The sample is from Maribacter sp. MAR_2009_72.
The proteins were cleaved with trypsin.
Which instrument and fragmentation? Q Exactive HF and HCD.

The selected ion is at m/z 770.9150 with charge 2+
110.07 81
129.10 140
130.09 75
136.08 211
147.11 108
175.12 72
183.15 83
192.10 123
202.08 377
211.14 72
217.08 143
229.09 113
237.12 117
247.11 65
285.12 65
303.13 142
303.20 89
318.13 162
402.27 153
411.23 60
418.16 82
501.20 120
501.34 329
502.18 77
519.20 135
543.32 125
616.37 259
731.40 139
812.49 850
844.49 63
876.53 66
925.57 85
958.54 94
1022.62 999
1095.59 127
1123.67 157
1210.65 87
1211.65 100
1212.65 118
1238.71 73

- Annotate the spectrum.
  147.11 = y_1; 303.20 = y_3; 402.27 = y_4; 501.34 = y_5; 616.37 = y_6; 812.49 = y_8; 925.57 = y_9; 1022.62 = y_10; 1123.67 = y_11; 1238.71 = y_12; 202.08 = b_2; 303.13 = b_3; 418.16 = b_4; 519.20 = b_5; 129.10 = y_1-18; 130.09 = y_1-17; 285.12 = b_3-18; 501.20 = b_5-18; 502.18 = b_5-17; 183.15 = internal PL-28; 211.14 = internal PL; 217.08 = internal TD; 318.13 = internal TDT; 411.23 = internal PVDV

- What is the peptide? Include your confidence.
  * SNTDTPLPVDVVGVK: confident, 99%

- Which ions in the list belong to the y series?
  y1, y3, y4, y5, y6, y8, y9, y10, y11 and y12.

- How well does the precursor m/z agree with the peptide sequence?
  The error is +0.7 ppm, given a calculated m/z of 770.9145.

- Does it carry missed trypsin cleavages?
  Zero missed sites.